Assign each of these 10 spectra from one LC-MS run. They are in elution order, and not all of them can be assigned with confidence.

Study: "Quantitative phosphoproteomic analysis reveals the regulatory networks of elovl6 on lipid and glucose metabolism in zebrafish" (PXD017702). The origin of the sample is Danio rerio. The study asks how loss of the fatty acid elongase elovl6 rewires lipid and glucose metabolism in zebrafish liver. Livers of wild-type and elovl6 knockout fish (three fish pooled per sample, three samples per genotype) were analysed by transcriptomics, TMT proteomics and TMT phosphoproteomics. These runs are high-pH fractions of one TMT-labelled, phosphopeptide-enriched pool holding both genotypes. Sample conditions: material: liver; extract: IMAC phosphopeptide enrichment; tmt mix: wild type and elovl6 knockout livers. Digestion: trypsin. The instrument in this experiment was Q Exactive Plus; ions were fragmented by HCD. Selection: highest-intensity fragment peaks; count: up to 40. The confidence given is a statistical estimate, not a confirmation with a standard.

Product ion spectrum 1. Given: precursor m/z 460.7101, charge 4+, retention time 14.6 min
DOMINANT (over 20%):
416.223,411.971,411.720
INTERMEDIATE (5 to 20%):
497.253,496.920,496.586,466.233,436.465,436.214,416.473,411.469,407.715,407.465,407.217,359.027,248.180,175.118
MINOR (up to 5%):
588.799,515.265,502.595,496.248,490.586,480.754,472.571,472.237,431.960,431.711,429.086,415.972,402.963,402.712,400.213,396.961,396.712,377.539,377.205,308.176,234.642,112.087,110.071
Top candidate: none found
Observed mass: 1838.811 Da

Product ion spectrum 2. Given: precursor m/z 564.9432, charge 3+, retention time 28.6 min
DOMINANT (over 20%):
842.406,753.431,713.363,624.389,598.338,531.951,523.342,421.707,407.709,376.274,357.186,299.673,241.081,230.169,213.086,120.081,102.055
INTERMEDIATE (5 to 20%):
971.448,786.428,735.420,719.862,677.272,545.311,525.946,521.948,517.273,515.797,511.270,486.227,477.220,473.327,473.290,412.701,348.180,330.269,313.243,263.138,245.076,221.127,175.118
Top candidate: [Acetyl]-S[Phospho]EK[TMT6plex]DEETFK[TMT6plex] 0.70
Observed mass: 1691.808 Da
Assigned peaks:
mz,ion
357.186,b4-H3PO4^2+
376.274,y1
523.342,y2
230.169,whole tag
624.389,y3
120.081,imm. F
299.673,b3-H3PO4^2+
421.707,b5-H3PO4^2+
713.363,b4-H3PO4
842.406,b5-H3PO4
598.338,b3-H3PO4
241.081,b2-H3PO4
753.431,y4
102.055,imm. E
486.227,b6-H3PO4^2+
245.076,DE internal
735.420,y4-H2O
473.290,K[TMT6plex]D internal
971.448,b6-H3PO4

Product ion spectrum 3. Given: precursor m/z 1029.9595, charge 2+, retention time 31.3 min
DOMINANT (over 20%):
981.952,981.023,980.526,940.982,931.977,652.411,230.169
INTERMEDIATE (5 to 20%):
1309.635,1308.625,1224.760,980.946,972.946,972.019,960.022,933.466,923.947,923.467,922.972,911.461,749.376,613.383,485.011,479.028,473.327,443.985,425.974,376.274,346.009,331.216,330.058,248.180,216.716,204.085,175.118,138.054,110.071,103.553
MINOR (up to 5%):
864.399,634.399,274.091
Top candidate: [TMT6plex]-LGS[Phospho]FSARS[Phospho]DSEATVSR 0.25 or [TMT6plex]-LGSFS[Phospho]ARS[Phospho]DSEATVSR 0.20 or [TMT6plex]-LGS[Phospho]FS[Phospho]ARSDSEATVSR 0.05
The fragments leave the site open.
Observed mass: 2057.904 Da
Assigned peaks, taking the likeliest candidate:
mz,ion
230.169,whole tag
175.118,y1
749.376,y7
864.399,y8

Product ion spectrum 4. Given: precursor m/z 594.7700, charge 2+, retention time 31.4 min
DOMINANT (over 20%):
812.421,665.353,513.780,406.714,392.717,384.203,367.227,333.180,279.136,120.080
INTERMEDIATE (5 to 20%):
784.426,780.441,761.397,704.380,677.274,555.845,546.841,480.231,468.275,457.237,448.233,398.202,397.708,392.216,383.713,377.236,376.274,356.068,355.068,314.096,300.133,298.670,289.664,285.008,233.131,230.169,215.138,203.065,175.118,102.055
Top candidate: [TMT6plex]-HTQS[Phospho]FM[Oxidation]L 0.90
Modifications: a TMT 6/10/11-plex tag on the N-terminus, phosphorylation on S4 and oxidation on M6
Share of listed intensity explained: 43%
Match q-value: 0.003
Observed mass: 1187.525 Da
Assigned peaks:
mz,ion
406.714,b5-H3PO4^2+
333.180,b4-H3PO4^2+
120.080,imm. F
812.421,b5-H3PO4
367.227,b1
279.136,y2
665.353,b4-H3PO4
230.169,whole tag
215.138,y2-CH4SO
480.231,b6-H3PO4^2+
468.275,b2

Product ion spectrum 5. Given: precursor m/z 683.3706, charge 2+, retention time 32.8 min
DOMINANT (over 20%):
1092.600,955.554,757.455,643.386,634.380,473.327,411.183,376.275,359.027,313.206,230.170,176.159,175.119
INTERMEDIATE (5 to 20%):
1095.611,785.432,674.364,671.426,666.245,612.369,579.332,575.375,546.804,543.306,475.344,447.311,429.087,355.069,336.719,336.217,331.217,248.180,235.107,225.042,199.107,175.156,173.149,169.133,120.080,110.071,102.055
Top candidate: [TMT6plex]-T[Phospho]PTPSTALLR 0.50
Observed mass: 1364.727 Da
Assigned peaks:
mz,ion
634.380,precursor-H3PO4^2+
955.554,y9
643.386,y6-NH3
411.183,b1
230.170,whole tag
175.119,y1
757.455,y7
674.364,precursor-H2O^2+

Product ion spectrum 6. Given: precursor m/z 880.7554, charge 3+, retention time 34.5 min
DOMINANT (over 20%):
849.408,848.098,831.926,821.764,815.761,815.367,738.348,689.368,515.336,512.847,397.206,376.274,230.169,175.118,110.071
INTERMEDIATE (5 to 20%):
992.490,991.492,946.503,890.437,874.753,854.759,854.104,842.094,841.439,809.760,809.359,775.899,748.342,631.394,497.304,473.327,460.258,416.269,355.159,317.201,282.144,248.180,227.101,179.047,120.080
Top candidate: [TMT6plex]-SVVPPQRPPS[Phospho]TGS[Phospho]TGNGFVNPR 0.15 or [TMT6plex]-SVVPPQRPPS[Phospho]TGST[Phospho]GNGFVNPR 0.10 or [TMT6plex]-SVVPPQRPPSTGS[Phospho]T[Phospho]GNGFVNPR 0.10 or [TMT6plex]-SVVPPQRPPST[Phospho]GS[Phospho]TGNGFVNPR 0.05
The fragments leave the site open.
Observed mass: 2639.244 Da
Assigned peaks, taking the likeliest candidate:
mz,ion
848.098,precursor-H3PO4^3+
230.169,whole tag
515.336,b3
175.118,y1
689.368,y6
497.304,b7^2+
416.269,b2
317.201,b1
874.753,precursor-H2O^3+
120.080,imm. F

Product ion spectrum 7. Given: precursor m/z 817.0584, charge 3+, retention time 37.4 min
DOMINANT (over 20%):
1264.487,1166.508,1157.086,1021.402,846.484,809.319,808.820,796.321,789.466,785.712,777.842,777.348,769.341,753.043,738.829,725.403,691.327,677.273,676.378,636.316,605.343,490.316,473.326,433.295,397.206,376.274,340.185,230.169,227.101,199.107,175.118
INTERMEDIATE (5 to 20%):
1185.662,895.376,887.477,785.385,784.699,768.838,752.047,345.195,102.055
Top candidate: not identified
Observed mass: 2448.153 Da

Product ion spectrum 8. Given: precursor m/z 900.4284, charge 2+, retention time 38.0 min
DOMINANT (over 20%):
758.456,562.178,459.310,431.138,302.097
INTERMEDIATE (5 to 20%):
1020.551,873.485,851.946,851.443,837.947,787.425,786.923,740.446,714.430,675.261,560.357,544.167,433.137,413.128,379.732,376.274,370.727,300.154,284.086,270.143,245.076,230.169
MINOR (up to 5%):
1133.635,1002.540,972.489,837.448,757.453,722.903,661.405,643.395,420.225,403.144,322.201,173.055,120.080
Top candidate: unidentified
Observed mass: 1798.842 Da

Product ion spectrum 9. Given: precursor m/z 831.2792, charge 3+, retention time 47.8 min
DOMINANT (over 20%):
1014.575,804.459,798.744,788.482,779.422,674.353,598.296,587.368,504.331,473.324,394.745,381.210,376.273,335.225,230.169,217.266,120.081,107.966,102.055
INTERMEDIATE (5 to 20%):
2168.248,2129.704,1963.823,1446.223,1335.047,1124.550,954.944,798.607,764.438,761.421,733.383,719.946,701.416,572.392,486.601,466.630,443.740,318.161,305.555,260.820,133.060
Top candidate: no reliable match
Observed mass: 2490.816 Da

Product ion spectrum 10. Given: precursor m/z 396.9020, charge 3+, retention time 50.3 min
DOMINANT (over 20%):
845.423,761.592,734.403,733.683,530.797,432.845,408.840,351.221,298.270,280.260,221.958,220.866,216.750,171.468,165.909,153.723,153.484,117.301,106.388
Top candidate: unknown
Observed mass: 1187.684 Da